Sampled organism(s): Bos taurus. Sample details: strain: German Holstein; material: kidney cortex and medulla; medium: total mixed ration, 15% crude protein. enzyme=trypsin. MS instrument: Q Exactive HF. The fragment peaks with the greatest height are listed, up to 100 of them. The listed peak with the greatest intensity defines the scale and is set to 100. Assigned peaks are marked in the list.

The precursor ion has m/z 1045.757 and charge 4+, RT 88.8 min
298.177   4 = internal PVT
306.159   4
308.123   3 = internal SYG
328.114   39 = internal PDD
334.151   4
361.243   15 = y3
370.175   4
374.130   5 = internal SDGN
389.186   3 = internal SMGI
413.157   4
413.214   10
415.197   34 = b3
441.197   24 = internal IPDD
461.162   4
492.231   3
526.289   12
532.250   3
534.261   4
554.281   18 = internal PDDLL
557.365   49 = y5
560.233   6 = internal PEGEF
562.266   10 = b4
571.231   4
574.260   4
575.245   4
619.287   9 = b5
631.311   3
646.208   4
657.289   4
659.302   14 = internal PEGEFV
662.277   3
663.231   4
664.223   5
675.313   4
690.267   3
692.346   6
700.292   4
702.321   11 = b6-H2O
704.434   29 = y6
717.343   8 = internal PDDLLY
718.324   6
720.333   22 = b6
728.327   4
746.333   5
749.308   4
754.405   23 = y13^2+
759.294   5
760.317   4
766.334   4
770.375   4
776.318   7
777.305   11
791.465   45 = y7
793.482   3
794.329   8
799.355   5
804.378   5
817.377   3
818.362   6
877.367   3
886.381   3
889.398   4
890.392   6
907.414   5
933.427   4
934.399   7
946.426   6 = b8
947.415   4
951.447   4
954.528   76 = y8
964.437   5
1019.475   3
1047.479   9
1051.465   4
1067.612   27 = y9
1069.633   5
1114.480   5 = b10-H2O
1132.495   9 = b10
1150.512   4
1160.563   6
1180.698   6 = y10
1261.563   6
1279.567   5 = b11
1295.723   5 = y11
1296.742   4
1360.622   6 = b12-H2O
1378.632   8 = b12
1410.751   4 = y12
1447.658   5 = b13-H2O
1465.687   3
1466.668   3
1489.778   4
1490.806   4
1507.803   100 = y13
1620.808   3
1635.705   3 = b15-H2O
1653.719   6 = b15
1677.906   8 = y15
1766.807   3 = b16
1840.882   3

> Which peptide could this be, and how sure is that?
DIWFGTPEGEFVSMGIISDGNSYGIPDDLLYSFPVTIK - 99%

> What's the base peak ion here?
m/z 1507.803 is labelled y13, which refers to the last 13 residues (PDDLLYSFPVTIK), charge 1+.

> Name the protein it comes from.
Malate dehydrogenase, cytoplasmic (MDH1, Q3T145), residues 256 to 293.

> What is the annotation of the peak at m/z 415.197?
Peak m/z 415.197 -> b3: the first 3 residues (DIW), charge 1+.

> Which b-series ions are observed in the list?
b3, b4, b5, b6, b8, b10, b11, b12, b15 and b16.